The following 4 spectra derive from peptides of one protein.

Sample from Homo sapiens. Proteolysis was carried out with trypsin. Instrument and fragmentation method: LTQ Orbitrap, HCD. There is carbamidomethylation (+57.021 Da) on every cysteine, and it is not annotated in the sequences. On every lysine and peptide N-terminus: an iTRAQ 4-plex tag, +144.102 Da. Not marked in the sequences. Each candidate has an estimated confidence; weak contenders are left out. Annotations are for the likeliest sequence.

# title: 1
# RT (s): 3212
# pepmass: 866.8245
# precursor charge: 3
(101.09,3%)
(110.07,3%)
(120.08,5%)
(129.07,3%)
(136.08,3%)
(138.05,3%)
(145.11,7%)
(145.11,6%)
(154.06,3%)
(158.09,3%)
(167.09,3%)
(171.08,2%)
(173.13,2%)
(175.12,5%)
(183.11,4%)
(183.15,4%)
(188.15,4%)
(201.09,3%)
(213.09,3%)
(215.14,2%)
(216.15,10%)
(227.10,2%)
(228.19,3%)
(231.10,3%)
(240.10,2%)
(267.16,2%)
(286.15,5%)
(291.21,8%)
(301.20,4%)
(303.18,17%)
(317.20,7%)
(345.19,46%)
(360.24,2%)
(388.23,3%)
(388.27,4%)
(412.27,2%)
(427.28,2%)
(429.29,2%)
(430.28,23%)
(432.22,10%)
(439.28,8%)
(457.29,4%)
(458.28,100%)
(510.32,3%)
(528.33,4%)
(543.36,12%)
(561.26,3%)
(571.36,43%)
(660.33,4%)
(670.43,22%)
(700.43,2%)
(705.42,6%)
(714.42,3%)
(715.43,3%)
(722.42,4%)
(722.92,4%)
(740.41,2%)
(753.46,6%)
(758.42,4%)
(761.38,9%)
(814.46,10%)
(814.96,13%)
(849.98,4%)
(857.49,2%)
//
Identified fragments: {"145.11": "whole tag", "158.09": "y(1)-NH3", "175.12": "y(1)", "188.15": "a(1)", "201.09": "int. EA", "213.09": "int. TE-H2O", "215.14": "int. IT", "216.15": "b(1)", "231.10": "int. TE", "286.15": "y(2)-NH3", "303.18": "y(2)", "317.20": "a(2)", "345.19": "b(2)", "360.24": "int. SK", "430.28": "a(3)", "432.22": "y(3)", "439.28": "int. PSK-H2O", "457.29": "int. PSK", "458.28": "b(3)", "528.33": "int. APSK", "543.36": "a(4)", "561.26": "y(4)", "571.36": "b(4)", "660.33": "y(5)", "670.43": "b(5)", "705.42": "b(11)-H2O^2", "714.42": "b(11)^2", "722.42": "y(11)^2", "722.92": "y(11)^2+i", "753.46": "b(6)-H2O", "761.38": "y(6)", "814.46": "y(13)^2", "814.96": "y(13)^2+i", "849.98": "y(14)^2"}
Leading candidate: AELLVTEAPSKPITVTVEEQR (99%)

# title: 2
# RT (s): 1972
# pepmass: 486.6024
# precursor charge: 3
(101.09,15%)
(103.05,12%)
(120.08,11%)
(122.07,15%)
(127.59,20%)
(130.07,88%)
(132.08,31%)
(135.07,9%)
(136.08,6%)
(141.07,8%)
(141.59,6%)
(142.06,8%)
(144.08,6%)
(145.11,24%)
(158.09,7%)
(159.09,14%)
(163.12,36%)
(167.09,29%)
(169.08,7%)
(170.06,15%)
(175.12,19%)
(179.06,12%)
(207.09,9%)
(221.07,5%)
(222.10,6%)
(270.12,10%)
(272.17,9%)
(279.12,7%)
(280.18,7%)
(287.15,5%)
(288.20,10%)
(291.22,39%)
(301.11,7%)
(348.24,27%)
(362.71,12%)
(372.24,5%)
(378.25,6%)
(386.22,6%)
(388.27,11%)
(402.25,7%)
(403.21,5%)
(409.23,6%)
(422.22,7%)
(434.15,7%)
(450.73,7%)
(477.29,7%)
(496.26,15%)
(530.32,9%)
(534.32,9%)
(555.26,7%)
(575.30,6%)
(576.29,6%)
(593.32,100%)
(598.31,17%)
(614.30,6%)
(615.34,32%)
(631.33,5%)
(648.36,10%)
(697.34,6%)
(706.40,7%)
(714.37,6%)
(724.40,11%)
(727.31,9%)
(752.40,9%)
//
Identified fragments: {"145.11": "whole tag", "158.09": "y(1)-NH3", "159.09": "immonium W", "175.12": "y(1)", "272.17": "y(2)", "372.24": "b(2)", "409.23": "y(3)", "496.26": "y(4)", "530.32": "a(3)", "575.30": "y(5)-H2O", "576.29": "y(5)-NH3", "593.32": "y(5)", "598.31": "b(4)-NH3", "615.34": "b(4)", "706.40": "y(6)", "724.40": "a(5)", "752.40": "b(5)"}
Leading candidate: LNWGHIPSHPR (99%)

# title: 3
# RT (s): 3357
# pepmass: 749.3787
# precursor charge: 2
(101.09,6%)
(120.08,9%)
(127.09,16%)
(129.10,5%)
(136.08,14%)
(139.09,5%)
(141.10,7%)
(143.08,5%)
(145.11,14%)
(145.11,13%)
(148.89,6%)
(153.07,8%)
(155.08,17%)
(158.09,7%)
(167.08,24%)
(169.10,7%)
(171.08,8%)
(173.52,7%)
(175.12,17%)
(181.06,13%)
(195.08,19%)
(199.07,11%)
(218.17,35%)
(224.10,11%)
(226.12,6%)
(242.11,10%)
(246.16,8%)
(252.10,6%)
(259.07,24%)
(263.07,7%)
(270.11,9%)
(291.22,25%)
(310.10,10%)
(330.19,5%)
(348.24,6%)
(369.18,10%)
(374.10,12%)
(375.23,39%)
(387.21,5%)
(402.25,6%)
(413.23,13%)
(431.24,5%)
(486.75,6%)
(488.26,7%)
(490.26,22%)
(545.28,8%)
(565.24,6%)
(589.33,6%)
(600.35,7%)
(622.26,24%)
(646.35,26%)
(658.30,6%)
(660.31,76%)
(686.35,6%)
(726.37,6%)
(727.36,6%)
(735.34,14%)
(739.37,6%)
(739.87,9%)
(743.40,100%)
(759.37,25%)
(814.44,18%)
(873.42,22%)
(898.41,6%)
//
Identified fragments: {"136.08": "immonium Y", "158.09": "y(1)-NH3", "175.12": "y(1)", "246.16": "b(1)", "402.25": "a(3)", "565.24": "y(4)", "600.35": "b(5)", "622.26": "y(5)", "735.34": "y(6)", "898.41": "y(7)"}
Leading candidate: TPSGLYLGTCER (99%)

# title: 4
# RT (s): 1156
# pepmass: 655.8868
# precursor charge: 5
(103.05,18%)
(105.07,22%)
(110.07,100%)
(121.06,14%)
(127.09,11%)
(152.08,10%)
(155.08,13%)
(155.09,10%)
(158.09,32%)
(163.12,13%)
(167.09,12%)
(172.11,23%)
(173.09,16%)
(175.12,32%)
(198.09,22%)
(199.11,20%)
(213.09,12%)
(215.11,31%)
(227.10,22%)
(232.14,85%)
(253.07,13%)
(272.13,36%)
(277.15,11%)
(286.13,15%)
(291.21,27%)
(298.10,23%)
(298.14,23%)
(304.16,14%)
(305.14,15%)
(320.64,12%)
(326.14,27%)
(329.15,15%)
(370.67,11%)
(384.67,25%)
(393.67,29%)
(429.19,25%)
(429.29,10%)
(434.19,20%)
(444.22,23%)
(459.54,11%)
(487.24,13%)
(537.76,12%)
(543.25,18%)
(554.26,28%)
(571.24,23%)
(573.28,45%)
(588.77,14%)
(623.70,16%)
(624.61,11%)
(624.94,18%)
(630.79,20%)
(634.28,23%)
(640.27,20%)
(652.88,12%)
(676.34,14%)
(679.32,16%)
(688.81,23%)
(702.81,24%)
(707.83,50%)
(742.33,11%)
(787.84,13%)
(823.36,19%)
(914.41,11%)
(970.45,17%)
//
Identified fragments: {"110.07": "immonium H", "127.09": "int. GP-CO", "155.08": "int. GP", "158.09": "y(1)-NH3", "173.09": "int. AT", "175.12": "y(1)", "199.11": "int. PE-CO", "213.09": "int. PD", "215.11": "y(2)-NH3", "227.10": "int. PE", "232.14": "y(2)", "277.15": "a(1)", "286.13": "b(3)^2", "298.10": "int. HC", "298.14": "int. PEA", "305.14": "b(1)", "320.64": "b(4)-H2O^2", "384.67": "b(5)-H2O^2", "393.67": "b(5)^2", "429.19": "b(6)^2", "434.19": "b(2)", "444.22": "y(4)", "487.24": "y(8)^2", "537.76": "y(9)^2", "543.25": "a(3)", "554.26": "b(8)^2", "571.24": "b(3)", "573.28": "y(10)^2", "624.61": "y(17)^3", "624.94": "y(17)^3+i", "630.79": "y(11)^2", "634.28": "b(9)^2", "640.27": "b(15)^3", "679.32": "y(12)^2", "702.81": "b(10)^2", "707.83": "y(13)^2", "742.33": "b(11)-H2O^2", "787.84": "y(14)^2", "823.36": "y(15)^2", "970.45": "b(7)"}
Leading candidate: CEHSQALHCHPEACGPDATCVNRPDGR (99%)

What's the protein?
Basement membrane-specific heparan sulfate proteoglycan core protein (HSPG2, P98160).